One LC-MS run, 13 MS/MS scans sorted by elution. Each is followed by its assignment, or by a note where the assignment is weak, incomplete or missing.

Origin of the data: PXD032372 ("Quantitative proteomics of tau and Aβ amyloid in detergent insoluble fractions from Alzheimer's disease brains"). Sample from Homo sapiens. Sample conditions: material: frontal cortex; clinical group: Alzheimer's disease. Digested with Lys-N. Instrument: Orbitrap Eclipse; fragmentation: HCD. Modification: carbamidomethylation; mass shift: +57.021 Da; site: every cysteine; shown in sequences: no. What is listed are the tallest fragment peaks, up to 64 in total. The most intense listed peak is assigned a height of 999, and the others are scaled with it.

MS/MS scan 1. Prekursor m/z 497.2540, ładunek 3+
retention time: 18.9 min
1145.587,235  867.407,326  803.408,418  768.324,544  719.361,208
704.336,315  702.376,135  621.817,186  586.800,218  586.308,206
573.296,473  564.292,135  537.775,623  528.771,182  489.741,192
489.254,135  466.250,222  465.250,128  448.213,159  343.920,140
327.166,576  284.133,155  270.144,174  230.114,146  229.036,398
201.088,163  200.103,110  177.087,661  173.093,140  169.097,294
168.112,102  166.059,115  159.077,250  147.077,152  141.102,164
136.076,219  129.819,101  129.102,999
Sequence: KKGEGTTTAEAAPATG - 0.90
Ion assignments:
1145.587,235 [b12]  867.407,326 [n/a]  803.408,418 [n/a]  768.324,544 [n/a]  719.361,208 [n/a]
704.336,315 [n/a]  702.376,135 [b7]  621.817,186 [b13++]  586.800,218 [n/a]  586.308,206 [n/a]
573.296,473 [b12++]  564.292,135 [b12-H2O++]  537.775,623 [b11++]  528.771,182 [b11-H2O++]  489.741,192 [n/a]
489.254,135 [n/a]  466.250,222 [n/a]  465.250,128 [n/a]  448.213,159 [n/a]  343.920,140 [n/a]
327.166,576 [y4-H2O]  284.133,155 [n/a]  270.144,174 [int. PAT]  230.114,146 [y3-H2O]  229.036,398 [n/a]
201.088,163 [int. AE]  200.103,110 [n/a]  177.087,661 [y2]  173.093,140 [int. TA]  169.097,294 [int. AP]
168.112,102 [n/a]  166.059,115 [n/a]  159.077,250 [y2-H2O]  147.077,152 [n/a]  141.102,164 [int. AP-CO]
136.076,219 [n/a]  129.819,101 [n/a]  129.102,999 [b2++]

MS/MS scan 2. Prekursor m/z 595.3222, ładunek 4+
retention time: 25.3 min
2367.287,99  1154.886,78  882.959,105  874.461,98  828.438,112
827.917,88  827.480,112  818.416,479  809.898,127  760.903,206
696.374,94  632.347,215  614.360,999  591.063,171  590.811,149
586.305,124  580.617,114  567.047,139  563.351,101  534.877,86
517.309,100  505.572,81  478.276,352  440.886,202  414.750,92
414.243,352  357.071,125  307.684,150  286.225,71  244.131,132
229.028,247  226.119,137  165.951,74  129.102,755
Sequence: KRRGTLDQPPNQEDKPGARTL picked at isotope +1 - 0.90
Ion assignments:
2367.287,99 [n/a]  1154.886,78 [n/a]  882.959,105 [n/a]  874.461,98 [n/a]  828.438,112 [n/a]
827.917,88 [n/a]  827.480,112 [b7]  818.416,479 [b14++]  809.898,127 [b14-NH3++]  760.903,206 [b13++]
696.374,94 [b12++]  632.347,215 [b11++]  614.360,999 [y6]  591.063,171 [prec-NH3++++ isotope]  590.811,149 [prec-NH3++++]
586.305,124 [n/a]  580.617,114 [n/a]  567.047,139 [n/a]  563.351,101 [n/a]  534.877,86 [n/a]
517.309,100 [y5]  505.572,81 [n/a]  478.276,352 [b8++]  440.886,202 [n/a]  414.750,92 [n/a]
414.243,352 [b7++]  357.071,125 [n/a]  307.684,150 [y6++]  286.225,71 [n/a]  244.131,132 [int. DK]
229.028,247 [n/a]  226.119,137 [int. QP]  165.951,74 [n/a]  129.102,755 [n/a]

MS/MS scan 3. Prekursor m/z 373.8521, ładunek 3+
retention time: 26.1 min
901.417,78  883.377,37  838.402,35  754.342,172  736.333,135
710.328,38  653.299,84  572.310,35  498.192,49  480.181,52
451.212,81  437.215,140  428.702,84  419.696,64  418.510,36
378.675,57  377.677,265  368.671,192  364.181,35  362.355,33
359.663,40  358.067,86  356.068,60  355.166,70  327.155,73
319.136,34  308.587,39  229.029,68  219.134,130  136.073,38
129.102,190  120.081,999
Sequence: KQHGSN[Deamidated]TFTV - 0.55; else KQ[Deamidated]HGSNTFTV - 0.20; else something unlisted - 0.25
Same sequence; the site is what is uncertain.
Ion assignments for the leading candidate:
901.417,78 [b8]  883.377,37 [n/a]  838.402,35 [n/a]  754.342,172 [b7]  736.333,135 [b7-H2O]
710.328,38 [n/a]  653.299,84 [b6]  572.310,35 [n/a]  498.192,49 [n/a]  480.181,52 [n/a]
451.212,81 [b8++]  437.215,140 [n/a]  428.702,84 [n/a]  419.696,64 [n/a]  418.510,36 [n/a]
378.675,57 [n/a]  377.677,265 [b7++]  368.671,192 [b7-H2O++]  364.181,35 [n/a]  362.355,33 [n/a]
359.663,40 [n/a]  358.067,86 [n/a]  356.068,60 [n/a]  355.166,70 [n/a]  327.155,73 [b6++]
319.136,34 [n/a]  308.587,39 [n/a]  229.029,68 [n/a]  219.134,130 [y2]  136.073,38 [n/a]
129.102,190 [n/a]  120.081,999 [b2-H2O++]

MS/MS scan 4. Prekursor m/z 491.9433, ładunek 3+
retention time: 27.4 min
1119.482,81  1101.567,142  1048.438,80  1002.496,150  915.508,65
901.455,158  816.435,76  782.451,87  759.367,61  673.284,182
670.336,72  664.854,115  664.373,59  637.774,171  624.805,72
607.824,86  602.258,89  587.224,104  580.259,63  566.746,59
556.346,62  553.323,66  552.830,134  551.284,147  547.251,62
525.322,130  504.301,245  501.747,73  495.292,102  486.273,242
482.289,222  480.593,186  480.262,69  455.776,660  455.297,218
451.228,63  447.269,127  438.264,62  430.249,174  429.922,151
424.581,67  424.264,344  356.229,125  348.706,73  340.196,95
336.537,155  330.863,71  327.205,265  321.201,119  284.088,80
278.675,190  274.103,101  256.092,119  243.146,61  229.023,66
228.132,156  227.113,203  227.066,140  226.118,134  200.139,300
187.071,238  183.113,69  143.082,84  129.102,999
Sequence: KNIVTPRTPPPS[Dehydrated]QG - 0.85; else something unlisted - 0.15
Ion assignments:
1119.482,81 [n/a]  1101.567,142 [y11-NH3]  1048.438,80 [n/a]  1002.496,150 [y10-NH3]  915.508,65 [n/a]
901.455,158 [y9-NH3]  816.435,76 [n/a]  782.451,87 [n/a]  759.367,61 [n/a]  673.284,182 [n/a]
670.336,72 [n/a]  664.854,115 [y13-NH3++]  664.373,59 [n/a]  637.774,171 [n/a]  624.805,72 [n/a]
607.824,86 [y12-NH3++]  602.258,89 [n/a]  587.224,104 [n/a]  580.259,63 [n/a]  566.746,59 [n/a]
556.346,62 [b5]  553.323,66 [n/a]  552.830,134 [b10++]  551.284,147 [y11-NH3++]  547.251,62 [y6-NH3]
525.322,130 [n/a]  504.301,245 [b9++]  501.747,73 [y10-NH3++]  495.292,102 [b9-H2O++]  486.273,242 [prec-NH3+++]
482.289,222 [n/a]  480.593,186 [n/a]  480.262,69 [n/a]  455.776,660 [b8++]  455.297,218 [b4]
451.228,63 [y9-NH3++]  447.269,127 [b8-NH3++]  438.264,62 [b4-NH3]  430.249,174 [n/a]  429.922,151 [n/a]
424.581,67 [n/a]  424.264,344 [n/a]  356.229,125 [b3]  348.706,73 [n/a]  340.196,95 [n/a]
336.537,155 [n/a]  330.863,71 [n/a]  327.205,265 [b6++]  321.201,119 [n/a]  284.088,80 [n/a]
278.675,190 [b5++]  274.103,101 [n/a]  256.092,119 [y3-NH3]  243.146,61 [b2]  229.023,66 [n/a]
228.132,156 [int. NI]  227.113,203 [n/a]  227.066,140 [n/a]  226.118,134 [b2-NH3]  200.139,300 [int. NI-CO]
187.071,238 [y2-NH3]  183.113,69 [n/a]  143.082,84 [n/a]  129.102,999 [n/a]

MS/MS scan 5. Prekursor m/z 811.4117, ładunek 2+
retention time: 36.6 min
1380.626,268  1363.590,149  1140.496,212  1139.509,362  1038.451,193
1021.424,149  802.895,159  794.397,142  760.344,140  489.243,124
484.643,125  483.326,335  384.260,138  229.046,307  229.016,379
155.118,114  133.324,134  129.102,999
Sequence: KLAAVTYN[Deamidated]GVDNNKN - 0.85; else something unlisted - 0.15
Ion assignments:
1380.626,268 [y13]  1363.590,149 [y13-NH3]  1140.496,212 [n/a]  1139.509,362 [y10]  1038.451,193 [y9]
1021.424,149 [y9-NH3]  802.895,159 [prec-NH3++]  794.397,142 [n/a]  760.344,140 [y7]  489.243,124 [y4]
484.643,125 [n/a]  483.326,335 [b5]  384.260,138 [b4]  229.046,307 [n/a]  229.016,379 [n/a]
155.118,114 [n/a]  133.324,134 [n/a]  129.102,999 [n/a]

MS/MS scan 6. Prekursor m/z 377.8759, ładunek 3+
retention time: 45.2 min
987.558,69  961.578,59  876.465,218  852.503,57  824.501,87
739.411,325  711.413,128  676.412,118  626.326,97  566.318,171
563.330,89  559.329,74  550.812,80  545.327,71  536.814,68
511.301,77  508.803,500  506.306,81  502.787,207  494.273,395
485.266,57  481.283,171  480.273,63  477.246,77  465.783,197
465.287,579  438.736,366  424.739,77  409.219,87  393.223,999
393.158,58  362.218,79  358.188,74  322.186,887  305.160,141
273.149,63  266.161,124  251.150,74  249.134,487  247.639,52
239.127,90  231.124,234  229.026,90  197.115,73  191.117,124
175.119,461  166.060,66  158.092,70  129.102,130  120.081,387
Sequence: DSPRLGLAFR - 0.90
Ion assignments:
987.558,69 [n/a]  961.578,59 [n/a]  876.465,218 [n/a]  852.503,57 [n/a]  824.501,87 [n/a]
739.411,325 [b7]  711.413,128 [a7]  676.412,118 [y6]  626.326,97 [b6]  566.318,171 [prec++]
563.330,89 [y5]  559.329,74 [n/a]  550.812,80 [n/a]  545.327,71 [n/a]  536.814,68 [n/a]
511.301,77 [n/a]  508.803,500 [y9++]  506.306,81 [y4]  502.787,207 [n/a]  494.273,395 [n/a]
485.266,57 [n/a]  481.283,171 [n/a]  480.273,63 [n/a]  477.246,77 [n/a]  465.783,197 [n/a]
465.287,579 [y8++]  438.736,366 [n/a]  424.739,77 [n/a]  409.219,87 [n/a]  393.223,999 [y3]
393.158,58 [n/a]  362.218,79 [n/a]  358.188,74 [n/a]  322.186,887 [y2]  305.160,141 [y2-NH3]
273.149,63 [n/a]  266.161,124 [n/a]  251.150,74 [n/a]  249.134,487 [n/a]  247.639,52 [n/a]
239.127,90 [n/a]  231.124,234 [n/a]  229.026,90 [n/a]  197.115,73 [y3++]  191.117,124 [n/a]
175.119,461 [y1]  166.060,66 [n/a]  158.092,70 [y1-NH3]  129.102,130 [n/a]  120.081,387 [Imm-F]

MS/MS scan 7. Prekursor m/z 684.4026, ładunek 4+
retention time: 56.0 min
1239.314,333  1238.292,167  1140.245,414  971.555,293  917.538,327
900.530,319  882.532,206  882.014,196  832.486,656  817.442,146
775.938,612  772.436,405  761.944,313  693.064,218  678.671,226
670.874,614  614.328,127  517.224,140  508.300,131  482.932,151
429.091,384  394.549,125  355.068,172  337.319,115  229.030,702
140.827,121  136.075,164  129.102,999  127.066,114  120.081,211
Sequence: KVRTASGQRQDLPILVAKDNVVRVA picked at isotope +1 - 0.90
Ion assignments:
1239.314,333 [n/a]  1238.292,167 [n/a]  1140.245,414 [n/a]  971.555,293 [y9]  917.538,327 [b17++]
900.530,319 [y8]  882.532,206 [y8-H2O]  882.014,196 [b16++]  832.486,656 [b15++]  817.442,146 [n/a]
775.938,612 [b14++]  772.436,405 [y7]  761.944,313 [n/a]  693.064,218 [b19+++]  678.671,226 [n/a]
670.874,614 [b12++]  614.328,127 [b11++]  517.224,140 [n/a]  508.300,131 [n/a]  482.932,151 [n/a]
429.091,384 [n/a]  394.549,125 [n/a]  355.068,172 [n/a]  337.319,115 [n/a]  229.030,702 [n/a]
140.827,121 [n/a]  136.075,164 [n/a]  129.102,999 [n/a]  127.066,114 [n/a]  120.081,211 [n/a]

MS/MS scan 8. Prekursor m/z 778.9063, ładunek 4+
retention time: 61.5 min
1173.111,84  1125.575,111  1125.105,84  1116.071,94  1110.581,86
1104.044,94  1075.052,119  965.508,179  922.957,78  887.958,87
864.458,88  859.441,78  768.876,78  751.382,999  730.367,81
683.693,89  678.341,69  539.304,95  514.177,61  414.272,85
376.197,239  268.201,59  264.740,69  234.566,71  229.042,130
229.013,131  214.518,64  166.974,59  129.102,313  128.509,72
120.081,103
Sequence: KLATPEDKQDIDKQYVGFATLPN[Deamidated]QVHR - 0.55; else something unlisted - 0.45
Ion assignments:
1173.111,84 [b21-NH3++]  1125.575,111 [n/a]  1125.105,84 [n/a]  1116.071,94 [b20-H2O++]  1110.581,86 [n/a]
1104.044,94 [n/a]  1075.052,119 [n/a]  965.508,179 [y8]  922.957,78 [n/a]  887.958,87 [n/a]
864.458,88 [y7]  859.441,78 [n/a]  768.876,78 [n/a]  751.382,999 [y6]  730.367,81 [n/a]
683.693,89 [n/a]  678.341,69 [n/a]  539.304,95 [y4]  514.177,61 [n/a]  414.272,85 [b4]
376.197,239 [y6++]  268.201,59 [n/a]  264.740,69 [n/a]  234.566,71 [n/a]  229.042,130 [n/a]
229.013,131 [n/a]  214.518,64 [n/a]  166.974,59 [n/a]  129.102,313 [n/a]  128.509,72 [n/a]
120.081,103 [Imm-F]

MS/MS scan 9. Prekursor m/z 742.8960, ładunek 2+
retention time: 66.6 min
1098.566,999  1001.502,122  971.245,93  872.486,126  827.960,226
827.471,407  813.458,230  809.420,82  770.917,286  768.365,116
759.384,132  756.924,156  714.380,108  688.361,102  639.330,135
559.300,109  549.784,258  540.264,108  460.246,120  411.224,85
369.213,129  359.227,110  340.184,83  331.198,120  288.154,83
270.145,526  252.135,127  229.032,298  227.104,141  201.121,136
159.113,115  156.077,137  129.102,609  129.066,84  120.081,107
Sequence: LSSVPEIAEVEPSK - 0.99
Ion assignments:
1098.566,999 [y10]  1001.502,122 [y9]  971.245,93 [n/a]  872.486,126 [y8]  827.960,226 [n/a]
827.471,407 [n/a]  813.458,230 [n/a]  809.420,82 [n/a]  770.917,286 [n/a]  768.365,116 [n/a]
759.384,132 [y7]  756.924,156 [n/a]  714.380,108 [n/a]  688.361,102 [y6]  639.330,135 [int. PEIAEV]
559.300,109 [y5]  549.784,258 [y10++]  540.264,108 [int. PEIAE]  460.246,120 [y4]  411.224,85 [int. PEIA]
369.213,129 [b4-H2O]  359.227,110 [n/a]  340.184,83 [int. PEI]  331.198,120 [y3]  288.154,83 [b3]
270.145,526 [b3-H2O]  252.135,127 [n/a]  229.032,298 [n/a]  227.104,141 [int. PE]  201.121,136 [b2]
159.113,115 [n/a]  156.077,137 [n/a]  129.102,609 [y1-H2O]  129.066,84 [n/a]  120.081,107 [n/a]

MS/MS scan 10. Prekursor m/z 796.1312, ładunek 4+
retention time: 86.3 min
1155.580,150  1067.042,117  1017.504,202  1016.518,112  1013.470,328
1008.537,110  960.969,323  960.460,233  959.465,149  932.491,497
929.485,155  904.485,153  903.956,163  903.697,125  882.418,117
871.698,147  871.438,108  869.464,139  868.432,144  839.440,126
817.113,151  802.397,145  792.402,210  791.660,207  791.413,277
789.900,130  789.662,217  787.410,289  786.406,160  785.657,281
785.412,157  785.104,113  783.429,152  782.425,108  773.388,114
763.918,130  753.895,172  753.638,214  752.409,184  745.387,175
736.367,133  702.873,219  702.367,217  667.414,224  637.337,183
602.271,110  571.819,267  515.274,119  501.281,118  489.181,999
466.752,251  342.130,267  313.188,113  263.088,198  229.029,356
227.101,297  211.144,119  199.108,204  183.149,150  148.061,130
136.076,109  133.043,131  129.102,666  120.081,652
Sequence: KYREANGLPIMESNCFDPSKIQLPEDE picked at isotope +1 - 0.90
Ion assignments:
1155.580,150 [y10]  1067.042,117 [n/a]  1017.504,202 [n/a]  1016.518,112 [n/a]  1013.470,328 [b17++]
1008.537,110 [n/a]  960.969,323 [n/a]  960.460,233 [n/a]  959.465,149 [n/a]  932.491,497 [b8]
929.485,155 [n/a]  904.485,153 [n/a]  903.956,163 [n/a]  903.697,125 [n/a]  882.418,117 [b15++]
871.698,147 [n/a]  871.438,108 [n/a]  869.464,139 [n/a]  868.432,144 [n/a]  839.440,126 [n/a]
817.113,151 [n/a]  802.397,145 [b14++]  792.402,210 [n/a]  791.660,207 [n/a]  791.413,277 [n/a]
789.900,130 [n/a]  789.662,217 [n/a]  787.410,289 [n/a]  786.406,160 [n/a]  785.657,281 [n/a]
785.412,157 [n/a]  785.104,113 [n/a]  783.429,152 [n/a]  782.425,108 [n/a]  773.388,114 [n/a]
763.918,130 [n/a]  753.895,172 [n/a]  753.638,214 [n/a]  752.409,184 [n/a]  745.387,175 [b13++]
736.367,133 [b13-H2O++]  702.873,219 [n/a]  702.367,217 [n/a]  667.414,224 [int. PSKIQL]  637.337,183 [b11++]
602.271,110 [y5]  571.819,267 [b10++]  515.274,119 [b9++]  501.281,118 [n/a]  489.181,999 [y4]
466.752,251 [b8++]  342.130,267 [int. PED]  313.188,113 [int. PSK]  263.088,198 [y2]  229.029,356 [n/a]
227.101,297 [n/a]  211.144,119 [n/a]  199.108,204 [n/a]  183.149,150 [n/a]  148.061,130 [y1]
136.076,109 [Imm-Y]  133.043,131 [Imm-C(cam)]  129.102,666 [n/a]  120.081,652 [Imm-F]

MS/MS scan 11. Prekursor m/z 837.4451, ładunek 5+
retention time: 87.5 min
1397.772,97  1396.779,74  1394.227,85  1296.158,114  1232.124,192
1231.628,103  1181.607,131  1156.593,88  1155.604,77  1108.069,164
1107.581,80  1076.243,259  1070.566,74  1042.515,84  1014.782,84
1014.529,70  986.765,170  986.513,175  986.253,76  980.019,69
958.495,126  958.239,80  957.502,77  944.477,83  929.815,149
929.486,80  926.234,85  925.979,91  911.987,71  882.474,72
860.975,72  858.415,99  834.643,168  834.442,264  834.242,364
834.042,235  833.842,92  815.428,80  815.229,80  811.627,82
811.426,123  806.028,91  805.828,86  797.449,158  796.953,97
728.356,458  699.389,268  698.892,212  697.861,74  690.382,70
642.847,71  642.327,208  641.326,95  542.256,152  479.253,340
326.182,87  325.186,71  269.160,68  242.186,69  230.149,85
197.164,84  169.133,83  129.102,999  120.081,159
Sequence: KLLEGEENRITIPVQTFSN[Deamidated]LQIRETSLDTKSVSEGHL - 0.45; else KLLEGEENRITIPVQTFSNLQ[Deamidated]IRETSLDTKSVSEGHL - 0.15; else KLLEGEENRITIPVQTFSNLQIRETSLDTKSVSEGHL picked at isotope +1 - 0.15; else something unlisted - 0.25
Ion assignments for the leading candidate:
1397.772,97 [b12 isotope]  1396.779,74 [b12]  1394.227,85 [y25++]  1296.158,114 [y23++]  1232.124,192 [y22++]
1231.628,103 [n/a]  1181.607,131 [y21++]  1156.593,88 [n/a]  1155.604,77 [n/a]  1108.069,164 [y20++]
1107.581,80 [n/a]  1076.243,259 [b28+++]  1070.566,74 [n/a]  1042.515,84 [n/a]  1014.782,84 [n/a]
1014.529,70 [n/a]  986.765,170 [n/a]  986.513,175 [n/a]  986.253,76 [n/a]  980.019,69 [n/a]
958.495,126 [n/a]  958.239,80 [n/a]  957.502,77 [y9]  944.477,83 [n/a]  929.815,149 [y25+++]
929.486,80 [n/a]  926.234,85 [n/a]  925.979,91 [n/a]  911.987,71 [n/a]  882.474,72 [n/a]
860.975,72 [b15++]  858.415,99 [n/a]  834.643,168 [prec-NH3^5 3rd isotope]  834.442,264 [prec-NH3^5 2nd isotope]  834.242,364 [prec-NH3^5 isotope]
834.042,235 [prec-NH3^5]  833.842,92 [prec-H2O^5]  815.428,80 [n/a]  815.229,80 [n/a]  811.627,82 [n/a]
811.426,123 [n/a]  806.028,91 [n/a]  805.828,86 [n/a]  797.449,158 [b14++ isotope]  796.953,97 [b14++]
728.356,458 [y7]  699.389,268 [b12++ isotope]  698.892,212 [b12++]  697.861,74 [n/a]  690.382,70 [b12-NH3++]
642.847,71 [n/a]  642.327,208 [n/a]  641.326,95 [y6]  542.256,152 [y5]  479.253,340 [y9++]
326.182,87 [y3]  325.186,71 [int. PVQ]  269.160,68 [y2]  242.186,69 [b2]  230.149,85 [n/a]
197.164,84 [n/a]  169.133,83 [b3-H2O++]  129.102,999 [n/a]  120.081,159 [Imm-F]

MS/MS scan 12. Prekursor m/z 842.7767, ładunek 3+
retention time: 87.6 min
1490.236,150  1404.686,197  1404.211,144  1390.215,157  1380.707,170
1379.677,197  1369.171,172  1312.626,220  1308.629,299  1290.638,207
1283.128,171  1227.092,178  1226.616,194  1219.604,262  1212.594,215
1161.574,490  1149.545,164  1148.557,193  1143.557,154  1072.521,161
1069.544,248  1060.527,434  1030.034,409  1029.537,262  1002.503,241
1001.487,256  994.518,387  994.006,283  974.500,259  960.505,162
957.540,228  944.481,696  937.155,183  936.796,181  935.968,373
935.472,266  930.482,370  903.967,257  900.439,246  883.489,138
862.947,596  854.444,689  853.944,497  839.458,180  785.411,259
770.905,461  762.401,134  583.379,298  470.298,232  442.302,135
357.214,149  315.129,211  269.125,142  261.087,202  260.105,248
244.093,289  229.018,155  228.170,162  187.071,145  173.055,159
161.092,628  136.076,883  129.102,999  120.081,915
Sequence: KVKPVFEEPPNPTN[Deamidated]VEISLQQM picked at isotope +1 - 0.25; else KVKPVFEEPPN[Deamidated]PTNVEISLQQM picked at isotope +1 - 0.20; else KVKPVFEEPPNPTNVEISLQQM picked at isotope +2 - 0.15; else something unlisted - 0.40
Either deamidation, or the instrument picked a heavier isotope.
Ion assignments for the leading candidate:
1490.236,150 [n/a]  1404.686,197 [n/a]  1404.211,144 [n/a]  1390.215,157 [n/a]  1380.707,170 [n/a]
1379.677,197 [n/a]  1369.171,172 [n/a]  1312.626,220 [n/a]  1308.629,299 [n/a]  1290.638,207 [n/a]
1283.128,171 [n/a]  1227.092,178 [n/a]  1226.616,194 [n/a]  1219.604,262 [n/a]  1212.594,215 [n/a]
1161.574,490 [n/a]  1149.545,164 [n/a]  1148.557,193 [n/a]  1143.557,154 [n/a]  1072.521,161 [n/a]
1069.544,248 [n/a]  1060.527,434 [n/a]  1030.034,409 [n/a]  1029.537,262 [n/a]  1002.503,241 [n/a]
1001.487,256 [n/a]  994.518,387 [n/a]  994.006,283 [n/a]  974.500,259 [n/a]  960.505,162 [b17++]
957.540,228 [b8]  944.481,696 [n/a]  937.155,183 [n/a]  936.796,181 [n/a]  935.968,373 [n/a]
935.472,266 [n/a]  930.482,370 [n/a]  903.967,257 [b16++]  900.439,246 [n/a]  883.489,138 [n/a]
862.947,596 [n/a]  854.444,689 [n/a]  853.944,497 [n/a]  839.458,180 [b15++]  785.411,259 [n/a]
770.905,461 [n/a]  762.401,134 [n/a]  583.379,298 [n/a]  470.298,232 [n/a]  442.302,135 [n/a]
357.214,149 [n/a]  315.129,211 [n/a]  269.125,142 [n/a]  261.087,202 [y2-NH3]  260.105,248 [y2-H2O]
244.093,289 [n/a]  229.018,155 [n/a]  228.170,162 [b2]  187.071,145 [n/a]  173.055,159 [n/a]
161.092,628 [n/a]  136.076,883 [n/a]  129.102,999 [n/a]  120.081,915 [Imm-F]

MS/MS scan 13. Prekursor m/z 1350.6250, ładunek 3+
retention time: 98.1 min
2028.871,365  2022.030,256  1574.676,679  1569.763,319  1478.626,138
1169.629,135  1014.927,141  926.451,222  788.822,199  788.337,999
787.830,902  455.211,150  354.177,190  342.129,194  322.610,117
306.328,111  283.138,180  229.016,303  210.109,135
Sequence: KLGLGIDEDEVAAEEPNAAVPDEIPPLEGDEDASRMEE - 0.60; else something unlisted - 0.40
Ion assignments:
2028.871,365 [y18]  2022.030,256 [b20]  1574.676,679 [y14]  1569.763,319 [b15]  1478.626,138 [n/a]
1169.629,135 [n/a]  1014.927,141 [y18++]  926.451,222 [b18++]  788.822,199 [n/a]  788.337,999 [y14++ isotope]
787.830,902 [y14++]  455.211,150 [int. PDEI]  354.177,190 [int. PNAA]  342.129,194 [int. PDE]  322.610,117 [n/a]
306.328,111 [n/a]  283.138,180 [int. PNA]  229.016,303 [n/a]  210.109,135 [n/a]